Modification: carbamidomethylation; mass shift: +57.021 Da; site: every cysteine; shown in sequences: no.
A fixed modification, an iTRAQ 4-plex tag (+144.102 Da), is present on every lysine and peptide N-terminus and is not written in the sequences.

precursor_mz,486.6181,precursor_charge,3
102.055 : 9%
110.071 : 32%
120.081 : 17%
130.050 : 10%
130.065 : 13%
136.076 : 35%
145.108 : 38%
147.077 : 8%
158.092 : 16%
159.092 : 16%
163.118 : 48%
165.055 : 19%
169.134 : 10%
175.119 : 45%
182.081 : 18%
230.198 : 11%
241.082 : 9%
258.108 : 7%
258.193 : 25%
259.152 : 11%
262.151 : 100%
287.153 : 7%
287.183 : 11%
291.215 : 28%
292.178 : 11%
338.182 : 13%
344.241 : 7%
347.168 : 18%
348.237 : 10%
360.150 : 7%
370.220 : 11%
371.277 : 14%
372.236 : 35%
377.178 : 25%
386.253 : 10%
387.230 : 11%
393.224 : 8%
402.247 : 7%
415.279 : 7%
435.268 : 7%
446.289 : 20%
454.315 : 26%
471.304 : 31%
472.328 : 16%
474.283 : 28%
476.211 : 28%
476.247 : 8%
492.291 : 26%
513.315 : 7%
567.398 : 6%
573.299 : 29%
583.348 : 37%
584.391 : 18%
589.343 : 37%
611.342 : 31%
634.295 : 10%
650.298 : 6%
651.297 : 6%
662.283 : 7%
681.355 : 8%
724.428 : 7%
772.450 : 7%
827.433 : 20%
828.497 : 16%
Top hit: NIVLMGPPGSGK
Posterior probability: 99%
Other possibilities: none
Modified residues: only the fixed ones; Intensity explained: 24%; Taxon: Mus musculus
Fragment annotation:
m/z 145.108: cleaved tag
m/z 259.152: b1
m/z 291.215: y1
m/z 344.241: a2
m/z 348.237: y2
m/z 372.236: b2
m/z 435.268: y3
m/z 471.304: b3
m/z 474.283: y4-H2O
m/z 492.291: y4
m/z 584.391: b4
m/z 589.343: y5
m/z 772.450: b6

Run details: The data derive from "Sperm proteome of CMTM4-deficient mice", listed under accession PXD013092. Sample: Mus musculus. Sample details: material: sperm; itraq mix: Cmtm4 knockout and wild type. The digest was prepared with trypsin. Which instrument? Q Exactive.